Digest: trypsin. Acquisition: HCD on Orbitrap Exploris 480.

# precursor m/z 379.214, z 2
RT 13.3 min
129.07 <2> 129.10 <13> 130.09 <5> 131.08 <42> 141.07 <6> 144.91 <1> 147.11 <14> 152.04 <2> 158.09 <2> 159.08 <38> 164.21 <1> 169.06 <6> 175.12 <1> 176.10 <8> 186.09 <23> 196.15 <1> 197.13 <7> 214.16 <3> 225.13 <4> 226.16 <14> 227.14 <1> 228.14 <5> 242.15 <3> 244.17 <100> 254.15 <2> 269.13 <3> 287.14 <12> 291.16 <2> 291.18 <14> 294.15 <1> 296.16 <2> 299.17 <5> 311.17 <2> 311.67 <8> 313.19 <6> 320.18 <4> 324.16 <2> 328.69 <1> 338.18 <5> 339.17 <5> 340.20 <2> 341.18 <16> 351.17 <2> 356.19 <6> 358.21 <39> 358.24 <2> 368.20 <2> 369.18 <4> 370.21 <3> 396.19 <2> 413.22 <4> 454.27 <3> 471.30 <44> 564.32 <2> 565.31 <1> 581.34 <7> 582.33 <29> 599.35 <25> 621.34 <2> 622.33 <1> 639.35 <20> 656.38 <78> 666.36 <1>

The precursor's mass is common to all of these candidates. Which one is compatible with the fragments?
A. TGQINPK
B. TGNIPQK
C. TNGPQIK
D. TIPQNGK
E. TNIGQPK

A; TGQINPK. Matched b and y ions: 9 for A, 5 for B, 3 for C, 3 for D and 4 for E.

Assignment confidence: 99%
Peaks accounted for: 129.10 y1-H2O | 130.09 y1-NH3 | 131.08 a2 | 141.07 b2-H2O | 147.11 y1 | 158.09 internal-GQ-CO | 159.08 b2 | 186.09 internal-GQ | 214.16 internal-QI-CO | 226.16 y2-H2O | 227.14 y2-NH3 | 228.14 internal-IN | 242.15 internal-QI | 244.17 y2 | 269.13 b3-H2O | 287.14 b3 | 299.17 internal-GQI | 320.18 y6-NH3^2 | 328.69 y6^2 | 340.20 y3-H2O | 341.18 y3-NH3 | 356.19 internal-QIN | 358.21 y3 | 370.21 parent-H2O^2 | 413.22 internal-GQIN | 454.27 y4-NH3 | 471.30 y4 | 582.33 y5-NH3 | 599.35 y5 | 639.35 y6-NH3 | 656.38 y6